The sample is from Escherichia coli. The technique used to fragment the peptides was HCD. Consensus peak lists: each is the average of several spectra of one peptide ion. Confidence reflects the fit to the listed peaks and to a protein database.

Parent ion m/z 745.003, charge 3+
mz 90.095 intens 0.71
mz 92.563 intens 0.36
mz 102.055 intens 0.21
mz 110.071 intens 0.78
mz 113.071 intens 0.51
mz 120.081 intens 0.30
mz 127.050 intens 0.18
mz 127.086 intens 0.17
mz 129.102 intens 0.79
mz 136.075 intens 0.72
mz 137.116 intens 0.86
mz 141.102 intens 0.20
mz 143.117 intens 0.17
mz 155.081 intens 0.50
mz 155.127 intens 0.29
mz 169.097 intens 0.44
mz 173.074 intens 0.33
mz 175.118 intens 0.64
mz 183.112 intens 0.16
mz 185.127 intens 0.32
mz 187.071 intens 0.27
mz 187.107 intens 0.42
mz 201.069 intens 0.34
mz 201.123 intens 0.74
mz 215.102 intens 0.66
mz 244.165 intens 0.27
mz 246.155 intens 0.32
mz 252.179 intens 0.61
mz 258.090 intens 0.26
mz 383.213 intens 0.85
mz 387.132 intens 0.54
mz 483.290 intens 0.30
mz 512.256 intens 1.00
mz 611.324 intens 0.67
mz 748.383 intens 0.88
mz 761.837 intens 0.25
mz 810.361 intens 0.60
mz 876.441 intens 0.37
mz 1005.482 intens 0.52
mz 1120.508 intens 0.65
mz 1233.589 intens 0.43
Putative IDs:
- VDLDGNPCGELDEQHVEHAR (0.99)
Modifications: none | Monoisotopic mass: 2231.9866 Da | Share of listed intensity explained: 56% | Bond coverage: 13 of 19 | From protein: RNA chaperone ProQ (proQ, P45577) | Residues: 81-100 | Taxon: Escherichia coli
Ions assigned: Imm-E 102.055 | Imm-H 110.071 | internal PC-CO 173.074 | y1 175.118 | internal GE 187.071 | a2 187.107 | internal PC 201.069 | b2 215.102 | y2 246.155 | internal PCG 258.090 | y3 383.213 | internal PCGE 387.132 | y4 512.256 | y5 611.324 | y6 748.383 | y13(2+) 761.837 | y14(2+) 810.361 | y7 876.441 | y8 1005.482 | y9 1120.508 | y10 1233.589